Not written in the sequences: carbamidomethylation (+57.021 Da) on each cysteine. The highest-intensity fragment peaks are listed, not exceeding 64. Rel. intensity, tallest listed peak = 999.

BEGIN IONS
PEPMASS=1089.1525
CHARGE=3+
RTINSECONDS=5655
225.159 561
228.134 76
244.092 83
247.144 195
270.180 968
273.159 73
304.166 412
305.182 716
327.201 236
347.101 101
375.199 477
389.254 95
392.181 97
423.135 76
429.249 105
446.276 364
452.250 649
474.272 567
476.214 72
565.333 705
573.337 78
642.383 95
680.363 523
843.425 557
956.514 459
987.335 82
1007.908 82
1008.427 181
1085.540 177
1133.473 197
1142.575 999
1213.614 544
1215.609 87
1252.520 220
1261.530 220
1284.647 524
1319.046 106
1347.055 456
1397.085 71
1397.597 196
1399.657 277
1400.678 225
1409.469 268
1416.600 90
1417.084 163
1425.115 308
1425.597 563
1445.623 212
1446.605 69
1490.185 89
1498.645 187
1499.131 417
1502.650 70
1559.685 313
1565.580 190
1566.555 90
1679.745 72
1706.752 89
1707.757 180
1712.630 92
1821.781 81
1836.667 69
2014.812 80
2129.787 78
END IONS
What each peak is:
  244.092 internal DQ
  247.144 internal VF
  270.180 b(3)
  304.166 internal VFG
  305.182 y(3)
  347.101 internal CDA
  392.181 internal LYD
  423.135 internal FCD
  446.276 a(5)
  452.250 y(4)
  474.272 b(5)
  565.333 y(5)
  573.337 b(6)
  680.363 y(6)
  843.425 y(7)
  956.514 y(8)
  1007.908 y(18)++
  1085.540 y(9)
  1142.575 y(10)
  1213.614 y(11)
  1252.520 y(22)-NH3++
  1284.647 y(12)
  1347.055 y(24)++
  1399.657 y(13)
  1416.600 y(26)-NH3++
  1425.115 y(26)++
  1445.623 b(14)
  1498.645 y(27)++
  1559.685 b(15)
  1706.752 b(16)
  1707.757 b(16) M+1
  2014.812 y(18)
Best hit: VAVFGVGDQQSYGDNFCDAAGELYDLFSAK with a sodium ion in place of a proton (+21.982 Da); the site is not settled (90%)
Precursor neutral mass: 3264.436 Da

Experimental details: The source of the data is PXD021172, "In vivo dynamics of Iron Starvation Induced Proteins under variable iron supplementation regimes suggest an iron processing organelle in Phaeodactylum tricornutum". Organism: Phaeodactylum tricornutum. The sample: material: cells. Digestion was done with trypsin. Which instrument? Q Exactive Plus.